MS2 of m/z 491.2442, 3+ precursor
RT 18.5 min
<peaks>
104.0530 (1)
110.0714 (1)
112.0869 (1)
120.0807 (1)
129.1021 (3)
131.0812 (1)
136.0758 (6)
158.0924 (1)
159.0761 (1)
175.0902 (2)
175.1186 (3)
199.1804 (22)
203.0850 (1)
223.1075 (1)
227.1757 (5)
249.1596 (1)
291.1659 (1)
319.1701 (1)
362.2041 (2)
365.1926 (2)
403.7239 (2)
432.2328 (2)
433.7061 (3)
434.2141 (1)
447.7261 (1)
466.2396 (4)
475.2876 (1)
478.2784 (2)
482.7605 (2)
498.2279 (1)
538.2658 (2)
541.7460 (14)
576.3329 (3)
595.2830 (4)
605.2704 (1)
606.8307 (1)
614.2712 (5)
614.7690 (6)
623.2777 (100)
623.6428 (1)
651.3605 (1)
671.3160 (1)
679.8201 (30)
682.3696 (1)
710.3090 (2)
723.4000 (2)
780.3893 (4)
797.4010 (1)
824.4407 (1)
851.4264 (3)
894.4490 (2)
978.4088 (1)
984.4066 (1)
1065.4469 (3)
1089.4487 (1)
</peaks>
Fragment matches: 623.28: y10^2, 679.82: y11^2, 199.18: a2, 541.75: y9^2, 136.08: imm(Y), 614.77: y10-NH3^2, 614.27: y10-H2O^2, 227.18: b2, 466.24: y4, 595.28: y5, 175.12: y1, 433.71: y7^2, 710.31: y6, 498.23: y8^2, 158.09: y1-NH3, 120.08: imm(F), 319.17: y3, 112.09: imm(R-NH3)
Top candidate: IIYSERDEFGSR
Estimated confidence: 0.99
Modified residues: none
Precursor error: +0.3 ppm
Bonds covered: 10 of 11
Protein match: Type III restriction protein res subunit (Amuc_1522, B2ULF6)
Location: 202-213
Protein's organism: Akkermansia muciniphila
Neutral mass: 1470.711 Da
Order taken from the database: G10-S11
Probable second peptide in the scan: HGVALTPDGPMHIK (3+, m/z 491.60): 365.19: b4, 478.28: b5, 682.37: y6, 797.40: y7, 894.45: y8

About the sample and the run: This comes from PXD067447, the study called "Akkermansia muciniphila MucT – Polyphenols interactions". The sample was taken from Akkermansia muciniphila ATCC BAA-835. Sample conditions: strain: MucT (ATCC BAA-835); material: cells; medium: basal medium; treatment: vehicle control; time: 21 h. Proteins were subjected to digestion with trypsin. Spectra from Orbitrap Exploris 480, fragmentation method HCD.